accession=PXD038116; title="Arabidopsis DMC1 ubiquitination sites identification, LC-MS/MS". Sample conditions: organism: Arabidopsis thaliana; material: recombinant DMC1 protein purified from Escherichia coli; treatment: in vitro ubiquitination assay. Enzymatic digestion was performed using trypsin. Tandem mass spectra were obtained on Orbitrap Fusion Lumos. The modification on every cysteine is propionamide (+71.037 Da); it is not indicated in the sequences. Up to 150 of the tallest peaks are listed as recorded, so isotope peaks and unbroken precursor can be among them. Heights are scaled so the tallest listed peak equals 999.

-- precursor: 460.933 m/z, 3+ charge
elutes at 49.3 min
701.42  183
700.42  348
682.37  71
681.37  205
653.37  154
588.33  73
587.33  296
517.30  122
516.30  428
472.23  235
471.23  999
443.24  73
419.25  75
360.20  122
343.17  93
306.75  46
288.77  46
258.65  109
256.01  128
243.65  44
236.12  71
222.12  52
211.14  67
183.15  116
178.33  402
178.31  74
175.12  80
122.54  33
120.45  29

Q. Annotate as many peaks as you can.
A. y1 175.12, y3 419.25, y4 516.30, y4(2+) 258.65, y5 587.33, y6 700.42, b3 343.17, b4 471.23, b4(2+) 236.12, b6 681.37, a6 653.37, int(PL-28) 183.15, int(PL) 211.14, b4 isotope 472.23, y4 isotope 517.30, y5 isotope 588.33, b6 isotope 682.37, y6 isotope 701.42

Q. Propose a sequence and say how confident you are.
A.
* RGEQPLLAPLMR - 99%